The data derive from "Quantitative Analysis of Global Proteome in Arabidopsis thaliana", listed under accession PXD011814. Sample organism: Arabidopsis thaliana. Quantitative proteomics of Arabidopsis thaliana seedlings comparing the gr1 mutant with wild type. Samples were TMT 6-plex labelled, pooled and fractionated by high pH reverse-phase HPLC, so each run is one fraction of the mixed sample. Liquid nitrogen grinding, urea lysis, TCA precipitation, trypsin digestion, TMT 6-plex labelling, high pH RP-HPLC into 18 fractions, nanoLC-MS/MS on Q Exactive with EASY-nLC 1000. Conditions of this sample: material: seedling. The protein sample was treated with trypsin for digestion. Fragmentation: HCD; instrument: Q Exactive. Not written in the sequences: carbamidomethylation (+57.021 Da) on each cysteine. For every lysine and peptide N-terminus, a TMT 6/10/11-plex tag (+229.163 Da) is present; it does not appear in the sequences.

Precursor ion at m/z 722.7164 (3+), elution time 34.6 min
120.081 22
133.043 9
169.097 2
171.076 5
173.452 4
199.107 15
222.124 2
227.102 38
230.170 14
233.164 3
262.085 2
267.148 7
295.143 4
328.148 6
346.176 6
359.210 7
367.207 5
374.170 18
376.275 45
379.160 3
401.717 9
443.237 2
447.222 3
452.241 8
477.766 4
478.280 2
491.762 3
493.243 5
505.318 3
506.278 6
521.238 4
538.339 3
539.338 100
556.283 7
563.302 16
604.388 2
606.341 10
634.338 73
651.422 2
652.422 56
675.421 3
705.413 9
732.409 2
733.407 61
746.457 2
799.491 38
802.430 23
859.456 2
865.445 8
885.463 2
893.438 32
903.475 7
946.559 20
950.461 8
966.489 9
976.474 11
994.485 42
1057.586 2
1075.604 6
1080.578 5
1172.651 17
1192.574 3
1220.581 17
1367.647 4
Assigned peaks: y(1) +K 376.275 | y(2) +Y 539.338 | y(3) +L 652.422 | y(4) +F 799.491 | y(5) +F 946.559 | y(6) +E 1075.604 | y(7) +P 1172.651 | y(11)^2 802.430 | b(1) +E 359.210 | b(2) +F 506.278 | b(3) +G 563.302 | b(4) +A 634.338 | b(5) +V 733.407 | b(6) +C 893.438 | b(7) +T 994.485 | b(9) +PE 1220.581 | b(10) +F 1367.647 | y(6)-H2O 1057.586 | b(7)-H2O 976.474 | a(4) 606.341 | a(5) 705.413 | a(6) 865.445 | a(7) 966.489 | internal TP 199.107 | internal PE 227.102 | internal CT 262.085 | internal FF-CO 267.148 | internal FF 295.143 | internal TPE 328.148 | internal PEF 374.170 | internal PEFF 521.238 | immonium F 120.081 | immonium C(cam) 133.043 | intact tag 230.170
Proposed peptide: EFGAVCTPEFFLYK - confident, 99%
PTMs: only the fixed ones; Chemical formula: C98[13C]8H154N18[15N]2O26S; Calculated mass: 2165.1273 Da; Precursor error: +0.0 ppm; Observed mass: 2165.127 Da; Residues the ladder does not order: none